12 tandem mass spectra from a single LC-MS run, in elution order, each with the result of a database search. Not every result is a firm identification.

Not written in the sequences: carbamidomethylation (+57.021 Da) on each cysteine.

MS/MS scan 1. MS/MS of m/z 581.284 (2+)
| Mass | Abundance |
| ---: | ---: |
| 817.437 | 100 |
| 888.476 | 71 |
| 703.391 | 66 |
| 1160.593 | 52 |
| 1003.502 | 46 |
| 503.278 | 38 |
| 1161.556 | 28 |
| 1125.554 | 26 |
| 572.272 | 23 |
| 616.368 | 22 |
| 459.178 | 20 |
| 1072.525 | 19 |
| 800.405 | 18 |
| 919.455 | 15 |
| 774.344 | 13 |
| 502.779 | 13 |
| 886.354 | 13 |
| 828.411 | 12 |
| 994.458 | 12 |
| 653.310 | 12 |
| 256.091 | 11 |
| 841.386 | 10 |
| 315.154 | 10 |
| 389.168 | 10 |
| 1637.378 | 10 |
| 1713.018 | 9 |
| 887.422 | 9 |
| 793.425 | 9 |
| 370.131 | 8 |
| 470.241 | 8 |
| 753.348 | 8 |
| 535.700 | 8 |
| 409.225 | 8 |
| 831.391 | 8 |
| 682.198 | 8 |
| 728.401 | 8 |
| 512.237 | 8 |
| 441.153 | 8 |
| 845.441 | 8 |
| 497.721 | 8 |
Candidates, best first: {"ASDANSLNIEK": "confident"}
Calculated monoisotopic mass: 1160.5673 Da | Intensity explained: 53% | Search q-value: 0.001 | Order not fixed by the main ion series: A1-S2, N8-K11
Annotated peaks:
m/z 503.28: y4
m/z 616.37: y5
m/z 703.39: y6
m/z 817.44: y7
m/z 409.23: y7 2+
m/z 888.48: y8
m/z 1003.50: y9
m/z 459.18: b5
m/z 800.41: y7-NH3
m/z 1072.53: y10-H2O
m/z 256.09: b3-H2O

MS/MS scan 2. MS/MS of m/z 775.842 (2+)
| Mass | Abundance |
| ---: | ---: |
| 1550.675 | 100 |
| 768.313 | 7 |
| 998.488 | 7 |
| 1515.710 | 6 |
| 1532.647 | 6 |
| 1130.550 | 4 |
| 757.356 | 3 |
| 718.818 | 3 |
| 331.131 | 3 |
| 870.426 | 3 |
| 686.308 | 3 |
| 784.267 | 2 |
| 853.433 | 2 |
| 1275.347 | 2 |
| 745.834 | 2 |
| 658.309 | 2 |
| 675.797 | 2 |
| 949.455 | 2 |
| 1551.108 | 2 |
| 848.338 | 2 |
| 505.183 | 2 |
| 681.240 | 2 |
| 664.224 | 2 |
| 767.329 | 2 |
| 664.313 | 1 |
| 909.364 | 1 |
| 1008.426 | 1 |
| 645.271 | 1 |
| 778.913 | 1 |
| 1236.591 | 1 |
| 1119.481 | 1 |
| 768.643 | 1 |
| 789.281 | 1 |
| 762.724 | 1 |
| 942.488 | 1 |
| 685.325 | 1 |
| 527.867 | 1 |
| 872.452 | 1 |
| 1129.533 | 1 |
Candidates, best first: {"NFCMGALAHSNNSK": "probable"}
Calculated monoisotopic mass: 1549.6766 Da | Intensity explained: 68% | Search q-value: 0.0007 | Order not fixed by the main ion series: G5-A6, H9-K14
Annotated peaks:
m/z 686.31: y6
m/z 757.36: y7
m/z 870.43: y8
m/z 998.49: y10
m/z 1129.53: y11
m/z 645.27: y12 2+
m/z 718.82: y13 2+
m/z 681.24: b6
m/z 664.22: b6-NH3
m/z 848.34: b8-NH3
m/z 767.33: parent-NH3 2+
m/z 1550.68: parent

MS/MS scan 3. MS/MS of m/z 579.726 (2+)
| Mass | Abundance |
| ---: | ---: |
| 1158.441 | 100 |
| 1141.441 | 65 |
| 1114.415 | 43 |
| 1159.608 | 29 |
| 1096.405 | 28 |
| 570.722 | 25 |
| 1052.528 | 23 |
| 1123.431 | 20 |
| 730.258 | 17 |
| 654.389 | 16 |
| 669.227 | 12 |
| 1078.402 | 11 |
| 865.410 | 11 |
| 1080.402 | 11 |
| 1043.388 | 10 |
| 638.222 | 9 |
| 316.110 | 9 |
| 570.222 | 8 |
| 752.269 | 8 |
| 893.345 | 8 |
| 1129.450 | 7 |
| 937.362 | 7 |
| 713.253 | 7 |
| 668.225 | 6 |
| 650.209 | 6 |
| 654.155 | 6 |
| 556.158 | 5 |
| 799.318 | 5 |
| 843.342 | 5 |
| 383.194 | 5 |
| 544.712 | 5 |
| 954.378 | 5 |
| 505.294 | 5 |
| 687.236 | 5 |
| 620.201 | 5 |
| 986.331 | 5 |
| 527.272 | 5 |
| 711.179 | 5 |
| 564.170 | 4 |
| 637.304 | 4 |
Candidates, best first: {"ADELGDTGLSK, carrying an iron(III) ion in place of three protons (+52.911 Da) at an undetermined site": "possible"}
Annotated peaks:
m/z 505.29: y5
m/z 730.26: y7
m/z 843.34: y8
m/z 316.11: b3
m/z 654.16: b6
m/z 954.38: y9-H2O
m/z 570.72: parent-H2O 2+
m/z 1158.44: parent

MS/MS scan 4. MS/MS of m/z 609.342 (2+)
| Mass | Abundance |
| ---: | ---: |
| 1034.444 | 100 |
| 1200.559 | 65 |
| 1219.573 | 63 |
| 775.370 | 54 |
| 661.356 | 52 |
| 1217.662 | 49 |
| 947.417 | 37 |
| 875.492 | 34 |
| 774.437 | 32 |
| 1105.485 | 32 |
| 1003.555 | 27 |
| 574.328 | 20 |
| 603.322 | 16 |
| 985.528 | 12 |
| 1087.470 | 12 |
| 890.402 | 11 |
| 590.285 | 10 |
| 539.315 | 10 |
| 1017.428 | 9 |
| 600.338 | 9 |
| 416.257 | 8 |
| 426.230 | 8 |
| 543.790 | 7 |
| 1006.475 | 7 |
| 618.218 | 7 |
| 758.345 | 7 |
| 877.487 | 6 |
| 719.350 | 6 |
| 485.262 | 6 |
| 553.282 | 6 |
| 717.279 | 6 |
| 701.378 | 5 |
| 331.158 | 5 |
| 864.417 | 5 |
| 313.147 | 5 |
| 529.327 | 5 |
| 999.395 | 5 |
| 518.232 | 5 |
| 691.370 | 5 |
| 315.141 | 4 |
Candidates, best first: {"ITQTISGTGALR": "confident"}
Calculated monoisotopic mass: 1216.6776 Da | Intensity explained: 31% | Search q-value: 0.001 | Order not fixed by the main ion series: I1-T2, G9-R12
Annotated peaks:
m/z 416.26: y4
m/z 574.33: y6
m/z 661.36: y7
m/z 774.44: y8
m/z 875.49: y9
m/z 1003.56: y10
m/z 701.38: b7
m/z 985.53: y10-H2O
m/z 543.79: y11-H2O 2+
m/z 426.23: b4-H2O
m/z 539.32: b5-H2O
m/z 600.34: parent-H2O 2+
m/z 313.15: int(TQT-H2O)
m/z 331.16: int(TQT)

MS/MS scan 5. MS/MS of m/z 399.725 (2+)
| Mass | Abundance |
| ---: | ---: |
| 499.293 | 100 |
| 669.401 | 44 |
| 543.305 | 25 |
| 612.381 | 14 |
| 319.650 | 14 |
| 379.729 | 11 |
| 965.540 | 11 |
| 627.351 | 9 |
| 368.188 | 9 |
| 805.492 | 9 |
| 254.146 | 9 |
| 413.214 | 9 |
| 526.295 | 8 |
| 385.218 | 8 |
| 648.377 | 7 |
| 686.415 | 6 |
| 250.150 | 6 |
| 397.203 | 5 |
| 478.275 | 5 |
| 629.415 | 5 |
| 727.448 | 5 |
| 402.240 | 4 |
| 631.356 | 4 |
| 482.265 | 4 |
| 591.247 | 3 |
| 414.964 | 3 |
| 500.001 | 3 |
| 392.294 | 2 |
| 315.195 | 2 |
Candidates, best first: {"EGLPNLR": "confident"}
Calculated monoisotopic mass: 797.4396 Da | Intensity explained: 53% | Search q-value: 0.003 | Order not fixed by the main ion series: N5-R7
Annotated peaks:
m/z 402.24: y3
m/z 499.29: y4
m/z 250.15: y4 2+
m/z 612.38: y5
m/z 669.40: y6
m/z 397.20: b4
m/z 385.22: y3-NH3
m/z 482.27: y4-NH3

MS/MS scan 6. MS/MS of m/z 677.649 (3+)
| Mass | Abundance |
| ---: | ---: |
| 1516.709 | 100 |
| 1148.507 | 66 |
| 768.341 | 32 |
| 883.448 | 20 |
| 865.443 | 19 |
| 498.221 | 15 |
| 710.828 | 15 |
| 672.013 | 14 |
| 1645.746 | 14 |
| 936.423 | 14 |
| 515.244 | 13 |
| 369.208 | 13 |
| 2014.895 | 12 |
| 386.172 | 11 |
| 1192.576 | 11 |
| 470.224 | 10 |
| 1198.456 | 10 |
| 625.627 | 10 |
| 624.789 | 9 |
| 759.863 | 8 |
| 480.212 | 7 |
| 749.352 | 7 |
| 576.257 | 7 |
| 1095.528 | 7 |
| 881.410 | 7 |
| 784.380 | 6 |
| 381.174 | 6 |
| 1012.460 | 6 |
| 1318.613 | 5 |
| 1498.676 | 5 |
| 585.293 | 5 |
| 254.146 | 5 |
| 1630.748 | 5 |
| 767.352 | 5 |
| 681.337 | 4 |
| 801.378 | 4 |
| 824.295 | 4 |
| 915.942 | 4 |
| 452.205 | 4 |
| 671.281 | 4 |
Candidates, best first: {"GTLNEPTAVPDPAPAHGSYH": "probable"}
Calculated monoisotopic mass: 2029.9494 Da | Intensity explained: 65% | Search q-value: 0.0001 | Order not fixed by the main ion series: G1-N4, P6-T7, P10-D11, A15-H20
Annotated peaks:
m/z 671.28: y6
m/z 768.34: y7
m/z 936.42: y9
m/z 1148.51: y11
m/z 1318.61: y13
m/z 1516.71: y15
m/z 1645.75: y16
m/z 515.24: b5
m/z 784.38: b8
m/z 883.45: b9
m/z 1095.53: b11
m/z 1192.58: b12
m/z 254.15: b3-H2O
m/z 498.22: b5-NH3
m/z 767.35: b8-NH3
m/z 865.44: b9-H2O
m/z 381.17: int(PDPA)

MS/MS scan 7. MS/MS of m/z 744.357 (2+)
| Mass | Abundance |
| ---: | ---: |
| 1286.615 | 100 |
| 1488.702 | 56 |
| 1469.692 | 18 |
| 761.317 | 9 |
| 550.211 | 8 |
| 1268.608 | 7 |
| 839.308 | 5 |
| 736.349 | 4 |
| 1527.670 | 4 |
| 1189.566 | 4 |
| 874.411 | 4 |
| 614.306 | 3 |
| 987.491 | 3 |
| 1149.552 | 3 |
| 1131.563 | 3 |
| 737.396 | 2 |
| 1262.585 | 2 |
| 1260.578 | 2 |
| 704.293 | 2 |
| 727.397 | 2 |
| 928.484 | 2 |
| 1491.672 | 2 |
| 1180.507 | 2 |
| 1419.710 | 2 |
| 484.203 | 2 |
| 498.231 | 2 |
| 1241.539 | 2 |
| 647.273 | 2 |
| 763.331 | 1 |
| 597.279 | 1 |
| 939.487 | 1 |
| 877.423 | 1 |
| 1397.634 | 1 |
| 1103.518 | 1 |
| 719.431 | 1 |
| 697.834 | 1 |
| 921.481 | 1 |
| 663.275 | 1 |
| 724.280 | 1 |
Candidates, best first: {"QVTGDILGGPGGCEK": "probable"}
Calculated monoisotopic mass: 1486.7086 Da | Intensity explained: 12% | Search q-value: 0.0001 | Order not fixed by the main ion series: Q1-V2, T3-D5, P10-K15
Annotated peaks:
m/z 647.27: y6
m/z 704.29: y7
m/z 761.32: y8
m/z 874.41: y9
m/z 987.49: y10
m/z 1260.58: y13
m/z 614.31: b6
m/z 727.40: b7
m/z 484.20: b5-NH3
m/z 597.28: b6-NH3
m/z 921.48: b10-NH3

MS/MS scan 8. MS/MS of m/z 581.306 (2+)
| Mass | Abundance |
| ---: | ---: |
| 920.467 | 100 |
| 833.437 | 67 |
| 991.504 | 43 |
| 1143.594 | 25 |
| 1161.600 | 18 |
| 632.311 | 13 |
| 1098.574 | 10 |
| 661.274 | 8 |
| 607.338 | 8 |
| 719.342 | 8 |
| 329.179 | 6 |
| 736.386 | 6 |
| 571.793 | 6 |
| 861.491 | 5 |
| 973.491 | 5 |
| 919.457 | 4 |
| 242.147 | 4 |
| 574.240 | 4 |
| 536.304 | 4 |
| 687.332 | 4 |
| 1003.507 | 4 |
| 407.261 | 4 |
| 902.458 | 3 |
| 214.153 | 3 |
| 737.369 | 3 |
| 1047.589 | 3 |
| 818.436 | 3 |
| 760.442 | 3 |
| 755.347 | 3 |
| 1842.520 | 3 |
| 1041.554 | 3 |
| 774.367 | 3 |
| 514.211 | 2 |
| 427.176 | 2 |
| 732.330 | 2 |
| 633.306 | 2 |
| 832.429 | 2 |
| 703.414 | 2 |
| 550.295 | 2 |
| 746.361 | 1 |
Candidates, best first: {"QLSLSPSSWR with an M+1 precursor": "likely"}
Annotated peaks:
m/z 632.31: y5
m/z 719.34: y6
m/z 832.43: y7
m/z 919.46: y8
m/z 242.15: b2
m/z 329.18: b3
m/z 214.15: a2
m/z 571.79: parent-H2O 2+
m/z 833.44: y7 iso1
m/z 920.47: y8 iso1

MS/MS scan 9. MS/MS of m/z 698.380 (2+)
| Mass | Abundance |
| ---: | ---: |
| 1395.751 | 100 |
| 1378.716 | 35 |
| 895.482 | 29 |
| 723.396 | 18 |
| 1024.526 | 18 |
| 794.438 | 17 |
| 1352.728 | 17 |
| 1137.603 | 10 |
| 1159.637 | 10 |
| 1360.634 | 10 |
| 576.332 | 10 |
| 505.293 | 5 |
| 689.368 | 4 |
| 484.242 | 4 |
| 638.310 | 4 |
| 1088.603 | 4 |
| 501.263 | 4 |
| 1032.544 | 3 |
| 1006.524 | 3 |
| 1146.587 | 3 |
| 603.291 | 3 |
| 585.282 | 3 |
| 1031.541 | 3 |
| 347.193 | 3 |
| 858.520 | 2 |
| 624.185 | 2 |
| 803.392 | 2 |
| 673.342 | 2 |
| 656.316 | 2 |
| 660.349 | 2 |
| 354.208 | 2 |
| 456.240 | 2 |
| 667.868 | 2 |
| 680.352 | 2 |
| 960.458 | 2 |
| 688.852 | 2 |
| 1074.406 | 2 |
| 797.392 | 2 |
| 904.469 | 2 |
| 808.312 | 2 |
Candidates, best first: {"(carb)-KSLETAFASAISK": "probable"}
Calculated monoisotopic mass: 1394.7405 Da | Intensity explained: 39% | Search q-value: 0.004 | Order not fixed by the main ion series: K1-S2, S9-K13
Annotated peaks:
m/z 505.29: y5
m/z 576.33: y6
m/z 723.40: y7
m/z 794.44: y8
m/z 895.48: y9
m/z 1024.53: y10
m/z 1137.60: y11
m/z 501.26: b4
m/z 673.34: b6
m/z 1006.52: y10-H2O
m/z 354.21: b3-H2O
m/z 484.24: b4-NH3
m/z 585.28: b5-NH3
m/z 656.32: b6-NH3
m/z 803.39: b7-NH3
m/z 960.46: b9-H2O
m/z 689.37: parent-H2O 2+

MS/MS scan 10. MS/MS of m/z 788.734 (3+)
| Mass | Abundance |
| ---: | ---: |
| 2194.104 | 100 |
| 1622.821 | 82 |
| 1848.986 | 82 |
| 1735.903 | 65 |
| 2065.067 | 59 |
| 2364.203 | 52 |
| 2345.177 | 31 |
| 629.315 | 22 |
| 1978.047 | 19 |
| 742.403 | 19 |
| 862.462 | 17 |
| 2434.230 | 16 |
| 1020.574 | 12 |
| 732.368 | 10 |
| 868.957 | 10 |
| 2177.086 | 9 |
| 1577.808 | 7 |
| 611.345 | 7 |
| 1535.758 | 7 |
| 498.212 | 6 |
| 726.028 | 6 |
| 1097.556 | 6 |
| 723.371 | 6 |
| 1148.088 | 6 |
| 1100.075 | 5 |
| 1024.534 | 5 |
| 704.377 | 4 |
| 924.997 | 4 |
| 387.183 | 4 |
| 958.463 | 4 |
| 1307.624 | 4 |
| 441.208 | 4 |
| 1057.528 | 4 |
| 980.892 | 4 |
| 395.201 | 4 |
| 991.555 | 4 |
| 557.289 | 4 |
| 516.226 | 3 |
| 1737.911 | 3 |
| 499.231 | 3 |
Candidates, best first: {"AVESELLSEVSETKPAAETFVK": "probable"}
Calculated monoisotopic mass: 2363.2108 Da | Intensity explained: 78% | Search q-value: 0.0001 | Order not fixed by the main ion series: A1-V2, S8-E9, S11-K14, P15-K22
Annotated peaks:
m/z 862.46: y8
m/z 1622.82: y15
m/z 1735.90: y16
m/z 1848.99: y17
m/z 925.00: y17 2+
m/z 1978.05: y18
m/z 2065.07: y19
m/z 2194.10: y20
m/z 1097.56: y20 2+
m/z 387.18: b4
m/z 516.23: b5
m/z 629.32: b6
m/z 742.40: b7
m/z 958.46: b9
m/z 1057.53: b10
m/z 1024.53: y19-NH3 2+
m/z 2177.09: y20-NH3
m/z 498.21: b5-H2O
m/z 2364.20: parent

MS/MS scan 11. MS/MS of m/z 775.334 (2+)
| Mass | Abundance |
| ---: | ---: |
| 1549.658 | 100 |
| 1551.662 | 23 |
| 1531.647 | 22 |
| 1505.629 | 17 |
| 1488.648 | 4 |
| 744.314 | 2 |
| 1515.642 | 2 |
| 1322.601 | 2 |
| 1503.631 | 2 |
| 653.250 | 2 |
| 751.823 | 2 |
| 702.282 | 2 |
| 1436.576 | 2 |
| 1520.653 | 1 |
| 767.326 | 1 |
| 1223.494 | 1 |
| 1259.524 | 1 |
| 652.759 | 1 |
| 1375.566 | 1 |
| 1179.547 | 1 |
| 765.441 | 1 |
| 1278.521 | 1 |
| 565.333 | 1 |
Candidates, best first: {"LDVSSDDSIFTAVK + an iron(III) ion in place of three protons (+52.911 Da) (site open)": "possible"}
Annotated peaks:
m/z 565.33: y5
m/z 765.44: y7
m/z 1436.58: y13
m/z 652.76: y12-NH3 2+
m/z 1549.66: parent

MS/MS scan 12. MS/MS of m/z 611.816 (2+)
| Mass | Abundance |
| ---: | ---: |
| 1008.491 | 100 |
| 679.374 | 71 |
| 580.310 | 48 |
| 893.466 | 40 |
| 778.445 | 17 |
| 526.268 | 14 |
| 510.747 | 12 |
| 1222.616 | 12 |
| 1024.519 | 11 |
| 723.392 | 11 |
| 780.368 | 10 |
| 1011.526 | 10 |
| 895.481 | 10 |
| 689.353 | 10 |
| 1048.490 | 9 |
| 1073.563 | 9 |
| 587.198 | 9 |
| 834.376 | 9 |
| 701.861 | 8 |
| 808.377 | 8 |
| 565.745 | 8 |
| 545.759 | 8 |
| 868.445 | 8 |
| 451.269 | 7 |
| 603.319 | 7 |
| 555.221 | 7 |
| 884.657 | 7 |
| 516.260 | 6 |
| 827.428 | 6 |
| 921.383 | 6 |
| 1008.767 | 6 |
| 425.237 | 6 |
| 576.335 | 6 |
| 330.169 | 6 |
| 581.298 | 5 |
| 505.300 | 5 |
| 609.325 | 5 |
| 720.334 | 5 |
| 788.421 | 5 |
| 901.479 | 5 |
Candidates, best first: {"TLDDVVEYLR": "confident"}
Calculated monoisotopic mass: 1221.6241 Da | Intensity explained: 52% | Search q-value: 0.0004 | Order not fixed by the main ion series: T1-L2, Y8-R10
Annotated peaks:
m/z 451.27: y3
m/z 580.31: y4
m/z 679.37: y5
m/z 778.45: y6
m/z 893.47: y7
m/z 1008.49: y8
m/z 330.17: b3

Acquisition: Source species: Periconia digitata. Proteomic data were generated to support genome annotation of the fungus Periconia digitata, grown in several liquid media. Mycelium proteins were extracted sequentially with different buffers and analysed by LC-MS/MS. Sample details: strain: Y3 (CNCM I-4278); material: mycelium. Protease for the digest: trypsin. Recorded on timsTOF Pro.